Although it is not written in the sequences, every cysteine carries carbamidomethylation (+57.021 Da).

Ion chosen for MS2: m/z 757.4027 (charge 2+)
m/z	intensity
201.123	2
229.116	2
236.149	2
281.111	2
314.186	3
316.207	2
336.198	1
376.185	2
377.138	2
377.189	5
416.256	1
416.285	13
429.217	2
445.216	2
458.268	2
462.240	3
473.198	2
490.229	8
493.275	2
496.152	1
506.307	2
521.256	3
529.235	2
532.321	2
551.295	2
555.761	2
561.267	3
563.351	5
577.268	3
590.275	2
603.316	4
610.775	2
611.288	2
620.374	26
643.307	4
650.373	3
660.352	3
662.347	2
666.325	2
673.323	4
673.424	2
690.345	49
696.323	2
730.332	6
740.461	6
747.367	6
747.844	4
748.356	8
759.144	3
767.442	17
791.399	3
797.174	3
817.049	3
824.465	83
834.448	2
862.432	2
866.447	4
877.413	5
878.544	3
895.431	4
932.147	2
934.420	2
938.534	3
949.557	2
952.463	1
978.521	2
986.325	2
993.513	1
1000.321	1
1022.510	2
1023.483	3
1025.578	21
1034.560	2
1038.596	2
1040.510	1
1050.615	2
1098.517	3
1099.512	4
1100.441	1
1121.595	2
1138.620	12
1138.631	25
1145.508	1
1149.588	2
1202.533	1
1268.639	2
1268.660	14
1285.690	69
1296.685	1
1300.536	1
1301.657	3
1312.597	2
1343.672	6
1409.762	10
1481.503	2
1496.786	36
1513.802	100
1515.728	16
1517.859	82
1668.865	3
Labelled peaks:
201.123	a2
229.116	b2
376.185	b3
416.285	y4
473.198	b4-NH3
490.229	b4
563.351	y5
620.374	y6
662.347	a5
673.323	b5-NH3
690.345	b5
730.332	b6-NH3
747.367	b6
767.442	y7
824.465	y8
877.413	b7-NH3
934.420	b8-NH3
1098.517	b9
1099.512	b9+i
1121.595	y10-NH3
1138.620	y10
1268.639	b11
1268.660	y11-NH3
1285.690	y11
1513.802	prec
Call: DIFNK(lac)GFGFGLVK
Match confidence: 75%
Also possible: none close
Measured neutral mass: 1512.791 Da

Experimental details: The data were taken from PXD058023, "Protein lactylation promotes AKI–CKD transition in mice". The biological material was derived from Mus musculus. The sample: material: kidney. Digestion enzyme: trypsin. The spectra were recorded on timsTOF Pro. These are deconvoluted peaks, so an ion of higher charge, the precursor included, can appear at its 1+ m/z.